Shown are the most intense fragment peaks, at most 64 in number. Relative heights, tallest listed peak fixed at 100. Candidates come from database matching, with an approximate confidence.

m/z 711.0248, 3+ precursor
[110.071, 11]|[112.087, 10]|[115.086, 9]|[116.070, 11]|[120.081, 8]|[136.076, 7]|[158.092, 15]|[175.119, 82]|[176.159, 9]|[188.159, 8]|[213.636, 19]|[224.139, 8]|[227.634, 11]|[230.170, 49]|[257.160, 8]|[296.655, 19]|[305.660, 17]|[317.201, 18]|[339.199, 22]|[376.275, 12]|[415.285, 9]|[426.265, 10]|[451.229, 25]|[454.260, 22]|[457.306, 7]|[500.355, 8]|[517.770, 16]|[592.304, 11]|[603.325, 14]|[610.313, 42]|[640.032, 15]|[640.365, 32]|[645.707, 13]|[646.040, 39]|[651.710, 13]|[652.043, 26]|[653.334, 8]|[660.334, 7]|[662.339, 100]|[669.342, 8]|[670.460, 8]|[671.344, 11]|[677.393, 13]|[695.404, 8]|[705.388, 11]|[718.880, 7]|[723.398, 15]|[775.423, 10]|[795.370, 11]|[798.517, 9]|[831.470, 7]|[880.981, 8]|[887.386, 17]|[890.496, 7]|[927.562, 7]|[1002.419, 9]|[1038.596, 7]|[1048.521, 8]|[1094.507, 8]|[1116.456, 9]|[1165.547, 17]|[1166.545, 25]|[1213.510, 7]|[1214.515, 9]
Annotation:
mz,ion
175.119,y1
500.355,y4
670.460,y6
798.517,y7
927.562,y8
457.306,b2
158.092,y1-NH3
257.160,y2-NH3
1038.596,y9-H2O
112.087,immonium R-NH3
230.170,whole tag
Proposed sequence: [TMT6plex]-ARS[Phospho]QS[Phospho]REEQAVLLVR - 99%
Modified residues: a TMT 6/10/11-plex tag on the N-terminus, phosphorylation on S3 and phosphorylation on S5
Chemical formula: C80[13C]4H150N27[15N]O32P2
Mass error: -1.2 ppm
Share of listed intensity explained: 20%
Cleavages seen: 6 of 14
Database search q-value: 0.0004
Protein: GAS2-like protein 1 (GAS2L1, Q99501)
Taxon: Homo sapiens
Precursor neutral mass: 2130.053 Da

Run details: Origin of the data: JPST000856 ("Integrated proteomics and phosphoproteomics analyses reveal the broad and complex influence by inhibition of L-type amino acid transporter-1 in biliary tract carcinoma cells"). Organism(s): Homo sapiens. The sample: strain: KKU-213; material: biliary tract cancer cells; extract: IMAC phosphopeptide enrichment. The digesting enzyme was trypsin. MS instrument: Q Exactive.